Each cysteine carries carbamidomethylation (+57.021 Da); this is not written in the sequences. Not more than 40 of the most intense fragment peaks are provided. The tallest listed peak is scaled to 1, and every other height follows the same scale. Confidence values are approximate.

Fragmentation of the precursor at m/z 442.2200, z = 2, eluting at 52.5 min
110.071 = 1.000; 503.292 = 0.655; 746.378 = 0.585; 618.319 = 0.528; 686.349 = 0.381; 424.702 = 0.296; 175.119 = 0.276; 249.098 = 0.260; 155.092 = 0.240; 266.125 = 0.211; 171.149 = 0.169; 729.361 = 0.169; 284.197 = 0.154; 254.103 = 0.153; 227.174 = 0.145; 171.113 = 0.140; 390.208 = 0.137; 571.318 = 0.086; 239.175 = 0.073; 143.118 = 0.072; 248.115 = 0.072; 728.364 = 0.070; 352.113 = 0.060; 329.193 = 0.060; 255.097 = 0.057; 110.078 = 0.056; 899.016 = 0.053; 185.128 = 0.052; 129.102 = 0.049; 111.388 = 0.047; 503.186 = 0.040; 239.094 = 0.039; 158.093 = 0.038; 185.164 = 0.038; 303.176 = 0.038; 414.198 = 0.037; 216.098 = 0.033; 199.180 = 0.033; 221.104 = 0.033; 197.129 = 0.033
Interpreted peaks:
- imm H, 110.071
- y(4), 503.292
- y(6), 746.378
- y(5), 618.319
- y(1), 175.119
- b(2)-NH3, 249.098
- b(2), 266.125
- y(3), 390.208
- b(2)-H2O, 248.115
- y(6)-H2O, 728.364
- y(1)-NH3, 158.093
- y(2), 303.176
- int(SQ), 216.098
First choice: HQDLSQR
Confidence: 0.99
Lower-ranked matches: none
Theoretical neutral mass: 882.4308 Da | Precursor error: -6.0 ppm | Share of listed intensity explained: 59% | Order not shown by the fragments: none

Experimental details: Species of origin: Homo sapiens. Fragmentation was done with HCD.